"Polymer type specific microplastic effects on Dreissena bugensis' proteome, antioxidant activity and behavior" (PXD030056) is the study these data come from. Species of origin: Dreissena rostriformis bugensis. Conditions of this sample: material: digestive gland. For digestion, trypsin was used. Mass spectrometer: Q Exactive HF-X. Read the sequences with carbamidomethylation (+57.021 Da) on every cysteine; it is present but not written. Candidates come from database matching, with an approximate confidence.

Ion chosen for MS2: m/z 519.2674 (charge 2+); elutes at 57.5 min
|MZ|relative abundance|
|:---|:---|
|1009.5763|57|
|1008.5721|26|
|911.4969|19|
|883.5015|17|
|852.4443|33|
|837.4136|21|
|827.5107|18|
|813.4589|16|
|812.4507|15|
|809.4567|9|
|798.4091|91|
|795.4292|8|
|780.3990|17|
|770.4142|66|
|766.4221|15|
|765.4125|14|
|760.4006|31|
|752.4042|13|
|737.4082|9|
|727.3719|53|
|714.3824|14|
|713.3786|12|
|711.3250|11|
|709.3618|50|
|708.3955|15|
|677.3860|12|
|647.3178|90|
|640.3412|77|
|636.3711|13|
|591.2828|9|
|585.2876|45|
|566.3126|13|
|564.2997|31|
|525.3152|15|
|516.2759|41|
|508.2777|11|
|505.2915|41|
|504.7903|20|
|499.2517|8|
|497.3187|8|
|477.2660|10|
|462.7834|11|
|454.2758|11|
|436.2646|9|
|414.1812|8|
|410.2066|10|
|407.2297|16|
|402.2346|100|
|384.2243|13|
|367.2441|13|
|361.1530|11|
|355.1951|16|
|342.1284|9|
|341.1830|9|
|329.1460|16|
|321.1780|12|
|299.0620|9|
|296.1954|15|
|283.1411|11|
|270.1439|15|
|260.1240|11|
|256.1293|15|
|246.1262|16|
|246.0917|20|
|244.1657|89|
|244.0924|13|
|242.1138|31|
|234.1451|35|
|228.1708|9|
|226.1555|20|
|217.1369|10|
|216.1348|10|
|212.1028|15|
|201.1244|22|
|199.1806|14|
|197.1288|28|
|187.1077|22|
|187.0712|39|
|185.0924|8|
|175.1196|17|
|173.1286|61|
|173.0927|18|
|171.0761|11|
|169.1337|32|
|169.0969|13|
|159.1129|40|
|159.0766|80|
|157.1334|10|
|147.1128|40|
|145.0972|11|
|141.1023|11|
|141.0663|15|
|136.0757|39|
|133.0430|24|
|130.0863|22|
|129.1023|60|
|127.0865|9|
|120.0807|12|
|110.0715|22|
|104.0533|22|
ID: SLCISGVSSK
Estimated probability: 0.99
Could also be: none in contention
PTMs: only the fixed ones | Molecular formula: C42H76N12O16S | Calculated monoisotopic mass: 1036.5223 Da | Protein: RNA-binding protein 15 (DPMN_004839, A0A9D4MTE4) | Location: 82-91
Peak assignments: 129.1023: y1-H2O, 130.0863: y1-NH3, 133.0430: imm(C(cam)), 147.1128: y1, 173.1286: a2, 201.1244: b2, 216.1348: y2-H2O, 234.1451: y2, 321.1780: y3, 361.1530: b3, 402.2346: y4-H2O, 410.2066: y8-H2O^2, 477.2660: y5, 564.2997: y6, 677.3860: y7, 837.4136: y8
Probable co-eluting peptide: RPISADSAIMNPASK, 3+, precursor 519.94. Ions: 367.2441: b3, 454.2758: b4, 516.2759: y5, 525.3152: b5, 640.3412: b6, 647.3178: y6, 727.3719: b7, 760.4006: y7, 798.4091: b8, 911.4969: b9